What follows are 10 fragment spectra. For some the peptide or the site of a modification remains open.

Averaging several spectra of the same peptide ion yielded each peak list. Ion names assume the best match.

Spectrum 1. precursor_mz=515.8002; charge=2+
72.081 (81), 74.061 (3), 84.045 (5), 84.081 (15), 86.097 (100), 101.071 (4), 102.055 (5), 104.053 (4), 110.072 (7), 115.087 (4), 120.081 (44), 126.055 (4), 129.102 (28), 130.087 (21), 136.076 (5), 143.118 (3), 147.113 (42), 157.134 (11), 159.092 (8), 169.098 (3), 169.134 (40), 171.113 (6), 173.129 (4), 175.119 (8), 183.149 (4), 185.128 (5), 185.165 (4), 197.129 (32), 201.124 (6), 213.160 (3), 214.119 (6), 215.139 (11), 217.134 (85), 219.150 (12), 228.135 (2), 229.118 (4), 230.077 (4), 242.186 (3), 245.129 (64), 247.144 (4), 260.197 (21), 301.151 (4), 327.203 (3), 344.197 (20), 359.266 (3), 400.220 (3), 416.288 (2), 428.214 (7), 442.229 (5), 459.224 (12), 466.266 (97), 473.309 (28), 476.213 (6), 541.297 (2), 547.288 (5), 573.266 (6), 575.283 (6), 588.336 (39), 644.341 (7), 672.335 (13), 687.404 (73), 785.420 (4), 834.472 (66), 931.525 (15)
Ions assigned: 72.081 is immonium V; 84.081 is immonium K-NH3; 86.097 is immonium L/I; 120.081 is immonium F; 129.102 is y1-H2O+; 130.087 is y1-NH3+; 147.113 is y1+; 169.134 is a2+; 185.165 is int VI-CO; 197.129 is b2+; 213.160 is int VI; 214.119 is int GGV; 217.134 is int PF-CO; 219.150 is int FV-CO; 230.077 is int DGG; 242.186 is y2-H2O+; 245.129 is int PF; 247.144 is int FV; 260.197 is y2+; 327.203 is int GGVI; 344.197 is b3+; 359.266 is y3+; 416.288 is y4+; 459.224 is int PFVD; 466.266 is y9++; 473.309 is y5+; 573.266 is int PFVDGG; 588.336 is y6+; 644.341 is a7+; 672.335 is b7+; 687.404 is y7+; 834.472 is y8+; 931.525 is y9+
Ranked matches:
#1 VPFVDGGVIK (high, 99%)
Matched intensity: 86%

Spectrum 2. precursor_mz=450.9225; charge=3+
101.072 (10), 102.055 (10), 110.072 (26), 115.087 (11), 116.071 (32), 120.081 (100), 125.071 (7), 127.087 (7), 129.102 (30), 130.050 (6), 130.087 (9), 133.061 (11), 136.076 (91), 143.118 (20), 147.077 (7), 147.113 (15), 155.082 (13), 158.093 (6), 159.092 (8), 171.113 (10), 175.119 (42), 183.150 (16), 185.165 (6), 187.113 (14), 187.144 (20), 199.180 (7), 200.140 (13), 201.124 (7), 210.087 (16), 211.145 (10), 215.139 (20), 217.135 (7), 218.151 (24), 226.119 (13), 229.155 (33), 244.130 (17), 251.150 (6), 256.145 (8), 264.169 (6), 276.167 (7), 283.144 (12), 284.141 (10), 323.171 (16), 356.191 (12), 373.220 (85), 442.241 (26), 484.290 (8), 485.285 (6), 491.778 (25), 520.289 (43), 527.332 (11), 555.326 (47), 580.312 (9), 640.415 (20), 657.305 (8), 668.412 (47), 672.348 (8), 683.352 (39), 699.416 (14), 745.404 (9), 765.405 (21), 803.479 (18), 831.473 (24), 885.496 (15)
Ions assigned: 102.055 is immonium E; 120.081 is b2-NH3++; 136.076 is immonium Y; 158.093 is y1-NH3+; 175.119 is y1+; 187.113 is y3++; 276.167 is y2+; 356.191 is y3-NH3+; 373.220 is y3+; 442.241 is b4+; 520.289 is y4+; 527.332 is a5+; 555.326 is b5+; 580.312 is b10-NH3++; 640.415 is a6+; 668.412 is b6+; 683.352 is y5+; 803.479 is a7+; 831.473 is b7+
Ranked matches:
#1 VRGELLYFPTR (high, 99%)
Matched intensity: 52%

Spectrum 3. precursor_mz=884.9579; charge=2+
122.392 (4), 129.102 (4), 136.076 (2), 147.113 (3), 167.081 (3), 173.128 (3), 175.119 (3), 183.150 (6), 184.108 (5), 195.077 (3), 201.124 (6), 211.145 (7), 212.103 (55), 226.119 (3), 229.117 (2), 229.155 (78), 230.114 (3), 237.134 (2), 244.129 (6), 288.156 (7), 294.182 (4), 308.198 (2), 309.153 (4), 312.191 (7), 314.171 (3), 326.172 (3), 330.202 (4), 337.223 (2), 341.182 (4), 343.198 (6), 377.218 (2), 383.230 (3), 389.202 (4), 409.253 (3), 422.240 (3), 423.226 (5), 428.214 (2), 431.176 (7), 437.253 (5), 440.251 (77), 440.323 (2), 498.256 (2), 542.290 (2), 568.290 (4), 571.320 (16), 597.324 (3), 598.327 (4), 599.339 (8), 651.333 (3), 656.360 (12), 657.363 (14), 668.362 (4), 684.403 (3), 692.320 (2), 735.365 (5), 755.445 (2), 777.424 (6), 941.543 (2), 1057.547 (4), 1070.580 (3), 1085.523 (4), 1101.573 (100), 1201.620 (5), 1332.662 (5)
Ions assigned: 129.102 is y1-H2O+; 147.113 is y1+; 173.128 is a2+; 201.124 is b2+; 212.103 is int PGG; 229.155 is y2-NH3+; 343.198 is y4-NH3+; 409.253 is a4+; 437.253 is b4+; 568.290 is b5+; 571.320 is y7+; 684.403 is y8+; 735.365 is y15++; 755.445 is y9+; 941.543 is y11+; 1070.580 is y12+; 1085.523 is b10+; 1201.620 is y13+; 1332.662 is y14+
Ranked matches:
#1 TVVHMMESVALPGGGGVK (high, 99%)
Matched intensity: 38%

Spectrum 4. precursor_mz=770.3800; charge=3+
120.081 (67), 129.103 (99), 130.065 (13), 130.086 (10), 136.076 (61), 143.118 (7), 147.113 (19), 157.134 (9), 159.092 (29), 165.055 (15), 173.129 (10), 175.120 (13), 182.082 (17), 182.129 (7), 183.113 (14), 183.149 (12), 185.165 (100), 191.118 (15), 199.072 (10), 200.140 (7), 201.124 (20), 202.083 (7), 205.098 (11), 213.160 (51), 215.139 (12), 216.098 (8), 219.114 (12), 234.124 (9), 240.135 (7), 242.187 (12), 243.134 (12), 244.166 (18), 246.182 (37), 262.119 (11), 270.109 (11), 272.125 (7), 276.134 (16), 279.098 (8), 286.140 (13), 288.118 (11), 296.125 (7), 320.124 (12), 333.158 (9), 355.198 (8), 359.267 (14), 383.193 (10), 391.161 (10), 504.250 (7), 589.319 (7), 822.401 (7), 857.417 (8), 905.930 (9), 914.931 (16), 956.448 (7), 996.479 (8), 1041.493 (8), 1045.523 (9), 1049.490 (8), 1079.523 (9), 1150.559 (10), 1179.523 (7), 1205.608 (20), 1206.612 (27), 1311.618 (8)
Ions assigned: 185.165 is a2+; 213.160 is b2+; 246.182 is y2+; 270.109 is int ESA-H2O; 288.118 is int ESA; 359.267 is y3+; 589.319 is y5+; 1311.618 is y12+
Ranked matches:
#1 VLESAIANAEHNDGADIDDLKV (low, 60%)
#2 something unlisted (low, 40%)

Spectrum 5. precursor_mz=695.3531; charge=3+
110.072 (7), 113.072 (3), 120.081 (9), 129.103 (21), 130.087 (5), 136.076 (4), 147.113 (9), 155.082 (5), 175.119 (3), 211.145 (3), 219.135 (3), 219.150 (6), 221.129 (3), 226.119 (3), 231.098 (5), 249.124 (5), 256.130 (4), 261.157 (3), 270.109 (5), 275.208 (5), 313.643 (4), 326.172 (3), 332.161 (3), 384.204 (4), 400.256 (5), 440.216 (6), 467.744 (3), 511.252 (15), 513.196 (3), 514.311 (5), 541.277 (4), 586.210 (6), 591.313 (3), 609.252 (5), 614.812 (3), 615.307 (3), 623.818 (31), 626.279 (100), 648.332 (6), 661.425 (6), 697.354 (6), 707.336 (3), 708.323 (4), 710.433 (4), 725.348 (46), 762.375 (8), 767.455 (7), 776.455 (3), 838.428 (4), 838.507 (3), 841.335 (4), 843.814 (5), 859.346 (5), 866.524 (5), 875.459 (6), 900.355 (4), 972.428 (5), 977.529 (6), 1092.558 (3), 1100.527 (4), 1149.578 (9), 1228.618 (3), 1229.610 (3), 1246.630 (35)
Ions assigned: 110.072 is immonium H; 120.081 is immonium F; 129.103 is y1-H2O+; 130.087 is y1-NH3+; 136.076 is immonium Y; 147.113 is y1+; 219.150 is a2+; 261.157 is y2+; 384.204 is b3+; 591.313 is y6+; 648.332 is y7+
Ranked matches:
#1 VFHADKTYFVLN(+0.98)GTSAANK (fairly high, 90%)
Matched intensity: 15%

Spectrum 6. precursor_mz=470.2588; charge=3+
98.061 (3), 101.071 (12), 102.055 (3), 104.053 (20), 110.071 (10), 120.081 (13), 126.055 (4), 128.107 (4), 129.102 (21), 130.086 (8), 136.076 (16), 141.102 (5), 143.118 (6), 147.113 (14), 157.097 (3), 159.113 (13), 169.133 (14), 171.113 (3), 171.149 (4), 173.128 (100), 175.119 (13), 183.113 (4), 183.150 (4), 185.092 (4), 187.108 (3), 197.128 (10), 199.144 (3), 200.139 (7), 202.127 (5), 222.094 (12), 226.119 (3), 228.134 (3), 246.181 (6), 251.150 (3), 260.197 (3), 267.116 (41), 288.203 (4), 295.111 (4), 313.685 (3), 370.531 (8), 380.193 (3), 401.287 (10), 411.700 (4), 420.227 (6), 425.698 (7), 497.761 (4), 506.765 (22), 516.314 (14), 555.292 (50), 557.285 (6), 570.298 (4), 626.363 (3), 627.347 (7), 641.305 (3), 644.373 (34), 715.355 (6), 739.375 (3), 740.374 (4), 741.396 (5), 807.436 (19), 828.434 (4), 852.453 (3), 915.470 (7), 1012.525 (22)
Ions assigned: 110.071 is immonium H; 129.102 is y1-H2O+; 130.086 is y1-NH3+; 147.113 is y1+; 157.097 is int PS-CO; 169.133 is int VP-CO; 171.149 is int VV-CO; 173.128 is a2+; 183.113 is b2-H2O+; 185.092 is int PS; 197.128 is int VP; 199.144 is int VV; 260.197 is y2+; 370.531 is y10+++; 420.227 is y3+; 497.761 is y9-H2O++; 506.765 is y9++; 555.292 is y10++; 557.285 is y4+; 715.355 is y6+; 828.434 is y7+; 915.470 is y8+; 1012.525 is y9+
Ranked matches:
#1 TVVPPSLSAHC(+57.02)LK (high, 99%)
Matched intensity: 50%

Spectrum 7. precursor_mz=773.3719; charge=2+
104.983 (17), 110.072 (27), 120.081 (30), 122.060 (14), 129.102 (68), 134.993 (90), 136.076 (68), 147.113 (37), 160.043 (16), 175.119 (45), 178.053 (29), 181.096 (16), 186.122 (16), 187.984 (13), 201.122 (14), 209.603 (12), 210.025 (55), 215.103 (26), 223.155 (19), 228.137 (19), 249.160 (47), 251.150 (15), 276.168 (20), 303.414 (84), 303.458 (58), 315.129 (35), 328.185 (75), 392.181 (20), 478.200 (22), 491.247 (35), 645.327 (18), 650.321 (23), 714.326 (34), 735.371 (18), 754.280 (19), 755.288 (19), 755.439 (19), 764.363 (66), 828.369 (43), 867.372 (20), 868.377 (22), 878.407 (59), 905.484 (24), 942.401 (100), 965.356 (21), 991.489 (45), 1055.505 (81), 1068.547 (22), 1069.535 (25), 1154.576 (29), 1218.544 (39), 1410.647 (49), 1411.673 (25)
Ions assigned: 136.076 is immonium Y; 175.119 is y1+; 215.103 is b2+; 276.168 is y2+; 328.185 is b3+; 392.181 is int DIY; 491.247 is b4+; 650.321 is y6-CH4SO+; 714.326 is y6+; 764.363 is prec-H2O++; 828.369 is y7+; 878.407 is y8-CH4SO+; 942.401 is y8+; 991.489 is y9-CH4SO+; 1055.505 is y9+; 1154.576 is y10-CH4SO+; 1218.544 is y10+
Ranked matches:
#1 VDIYLNNGYM(+15.99)ATR (high, 99%)
Matched intensity: 43%

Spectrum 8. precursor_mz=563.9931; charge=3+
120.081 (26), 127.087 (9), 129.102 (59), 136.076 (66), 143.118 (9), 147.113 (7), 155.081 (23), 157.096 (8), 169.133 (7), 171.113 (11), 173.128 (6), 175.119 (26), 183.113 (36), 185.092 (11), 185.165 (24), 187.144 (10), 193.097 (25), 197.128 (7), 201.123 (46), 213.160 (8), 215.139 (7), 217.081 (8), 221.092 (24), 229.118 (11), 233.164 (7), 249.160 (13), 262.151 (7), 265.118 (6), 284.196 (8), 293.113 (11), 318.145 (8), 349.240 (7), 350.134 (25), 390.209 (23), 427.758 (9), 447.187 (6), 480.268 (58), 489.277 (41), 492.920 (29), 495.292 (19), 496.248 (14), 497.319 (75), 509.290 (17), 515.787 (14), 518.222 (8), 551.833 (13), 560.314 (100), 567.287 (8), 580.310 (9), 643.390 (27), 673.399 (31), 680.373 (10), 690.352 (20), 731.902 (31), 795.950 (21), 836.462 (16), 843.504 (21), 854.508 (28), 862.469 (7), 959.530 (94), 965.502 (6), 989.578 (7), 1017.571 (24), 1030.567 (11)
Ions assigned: 136.076 is immonium Y; 175.119 is y1+; 262.151 is y2+; 284.196 is int LAV; 390.209 is y3+; 427.758 is b7++; 489.277 is y4+; 509.290 is b8++; 560.314 is y5+; 673.399 is y6+; 731.902 is y12++; 795.950 is y13++; 836.462 is y7+; 854.508 is b7+; 965.502 is y8+; 989.578 is a8+; 1017.571 is b8+
Ranked matches:
#1 VKDRILEYLAVQSR (high, 99%)
Matched intensity: 34%

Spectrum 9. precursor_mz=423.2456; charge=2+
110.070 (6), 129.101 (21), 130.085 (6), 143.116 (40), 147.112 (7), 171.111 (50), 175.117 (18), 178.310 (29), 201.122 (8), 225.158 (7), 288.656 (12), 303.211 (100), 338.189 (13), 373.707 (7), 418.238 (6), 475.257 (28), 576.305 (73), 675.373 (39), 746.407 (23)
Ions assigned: 143.116 is a2+; 171.111 is b2+; 175.117 is y1+; 201.122 is int VT; 288.656 is y5++; 303.211 is y2+; 338.189 is y6++; 373.707 is y7++; 418.238 is y3+; 475.257 is y4+; 576.305 is y5+; 675.373 is y6+; 746.407 is y7+
Ranked matches:
#1 VAVTGN(+0.98)KR (high, 99%)
Matched intensity: 85%

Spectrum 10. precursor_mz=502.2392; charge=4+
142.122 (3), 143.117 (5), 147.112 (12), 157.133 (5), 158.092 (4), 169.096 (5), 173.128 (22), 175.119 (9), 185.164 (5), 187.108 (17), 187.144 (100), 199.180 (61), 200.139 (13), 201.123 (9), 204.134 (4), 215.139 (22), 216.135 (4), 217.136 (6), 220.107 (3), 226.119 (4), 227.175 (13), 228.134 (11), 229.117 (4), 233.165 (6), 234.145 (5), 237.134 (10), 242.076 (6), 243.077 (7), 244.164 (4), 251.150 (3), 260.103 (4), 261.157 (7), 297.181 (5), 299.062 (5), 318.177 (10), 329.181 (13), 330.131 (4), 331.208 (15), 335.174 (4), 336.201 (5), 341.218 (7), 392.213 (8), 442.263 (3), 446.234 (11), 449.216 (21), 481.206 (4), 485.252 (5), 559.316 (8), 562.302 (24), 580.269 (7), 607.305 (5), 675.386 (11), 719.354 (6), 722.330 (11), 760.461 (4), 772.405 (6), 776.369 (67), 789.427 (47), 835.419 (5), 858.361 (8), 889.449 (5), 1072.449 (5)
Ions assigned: 147.112 is y1+; 216.135 is y2-H2O+; 226.119 is b4++; 234.145 is y2+; 237.134 is b2+; 336.201 is b3+; 392.213 is y4+; 580.269 is b5+; 607.305 is y6+; 722.330 is y7+; 835.419 is y8+; 858.361 is b7+; 1072.449 is b9+
Ranked matches:
#1 VHVDEYDVDVIDSQSASK (fairly high, 90%)
Matched intensity: 12%

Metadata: The specimen is from Escherichia coli. Ions fragmented via HCD.